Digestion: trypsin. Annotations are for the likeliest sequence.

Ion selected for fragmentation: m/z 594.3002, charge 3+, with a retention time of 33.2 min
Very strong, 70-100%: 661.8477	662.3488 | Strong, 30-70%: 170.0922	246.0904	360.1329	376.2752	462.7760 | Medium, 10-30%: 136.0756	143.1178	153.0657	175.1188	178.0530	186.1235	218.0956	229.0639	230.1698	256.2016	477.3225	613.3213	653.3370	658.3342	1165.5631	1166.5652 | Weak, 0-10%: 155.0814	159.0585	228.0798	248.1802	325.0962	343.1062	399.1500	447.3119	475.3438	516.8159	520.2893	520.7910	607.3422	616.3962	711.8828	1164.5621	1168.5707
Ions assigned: immonium Y (136.0756), internal PG (155.0814), a(2) (218.0956), b(2)-H2O (228.0798), b(2)-NH3 (229.0639), cleaved tag (230.1698), b(2) (246.0904), b(3)-NH3 (343.1062), b(3) (360.1329), y(1) (376.2752), internal PGED (399.1500), y(5)++ (462.7760), y(2) (477.3225), y(6)++ (520.2893), y(6)++ iso1 (520.7910), y(8)++ (613.3213), y(3)-NH3 (616.3962), y(9)-NH3++ (653.3370), y(9)++ (661.8477), y(9)++ iso1 (662.3488)
Plausible peptides:
1. NMNVPGEDQYRTK[TMT6plex] (99%)
Chemical formula: C72[13C]4H122N21[15N]O25S; Theoretical neutral mass: 1779.8777 Da; Explained intensity: 66%; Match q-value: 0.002